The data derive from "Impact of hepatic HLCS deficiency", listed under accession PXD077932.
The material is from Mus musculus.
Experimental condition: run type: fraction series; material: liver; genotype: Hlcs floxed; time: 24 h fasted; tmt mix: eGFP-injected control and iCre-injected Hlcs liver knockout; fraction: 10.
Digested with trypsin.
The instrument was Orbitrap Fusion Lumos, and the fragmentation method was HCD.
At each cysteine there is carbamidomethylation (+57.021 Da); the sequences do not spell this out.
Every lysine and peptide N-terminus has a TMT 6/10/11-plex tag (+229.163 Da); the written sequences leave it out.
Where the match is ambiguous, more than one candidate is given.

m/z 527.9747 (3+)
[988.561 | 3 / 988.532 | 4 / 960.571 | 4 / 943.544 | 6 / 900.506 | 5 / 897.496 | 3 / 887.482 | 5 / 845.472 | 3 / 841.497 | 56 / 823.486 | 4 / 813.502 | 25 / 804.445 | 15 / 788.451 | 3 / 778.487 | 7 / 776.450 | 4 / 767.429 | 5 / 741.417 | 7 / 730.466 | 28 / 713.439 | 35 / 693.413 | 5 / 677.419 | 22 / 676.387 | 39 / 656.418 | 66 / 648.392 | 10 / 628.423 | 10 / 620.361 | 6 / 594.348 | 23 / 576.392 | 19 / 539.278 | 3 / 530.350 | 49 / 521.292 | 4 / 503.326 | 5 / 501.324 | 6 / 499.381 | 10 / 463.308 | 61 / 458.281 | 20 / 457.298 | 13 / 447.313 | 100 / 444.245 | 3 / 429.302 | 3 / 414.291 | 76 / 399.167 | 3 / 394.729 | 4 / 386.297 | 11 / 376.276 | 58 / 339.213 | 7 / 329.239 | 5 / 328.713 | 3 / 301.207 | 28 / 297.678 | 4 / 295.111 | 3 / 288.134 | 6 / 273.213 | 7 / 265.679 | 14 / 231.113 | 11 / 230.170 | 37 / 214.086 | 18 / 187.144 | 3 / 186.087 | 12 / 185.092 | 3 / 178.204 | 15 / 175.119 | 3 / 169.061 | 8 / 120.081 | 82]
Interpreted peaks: y1 +K = 376.276; y2 +A = 447.313; y3 +M[+15.9949] = 594.348; y3 2+ = 297.678; y4 +F = 741.417; b1 +A = 301.207; b2 +L = 414.291; b4 +IE = 656.418; b5 +G = 713.439; b6 +Q = 841.497; b7 +F = 988.561; y2-H2O = 429.302; y3-CH4SO = 530.350; y3-CH4SO 2+ = 265.679; y4-CH4SO = 677.419; b6-H2O = 823.486; a1 = 273.213; a2 = 386.297; a3 = 499.381; a4 = 628.423; a6 = 813.502; a7 = 960.571; internal GQ = 186.087; internal FM[+15.9949] = 295.111; imm F = 120.081; intact tag = 230.170
Peptide call: ALIEGQFM[+15.9949]AK - 99%
PTMs: oxidation on M8 | Theoretical neutral mass: 1580.9002 Da | Error: +1.3 ppm | Intensity explained: 67% | Organism: Mus musculus | Order taken from the database: I3-E4
Probably co-isolated: VEAFQTTISK, 3+, precursor 527.98. Ions: b2 = 458.281; y2 = 463.308; y3 = 576.392; b4 = 676.387; y5 = 778.487; b5 = 804.445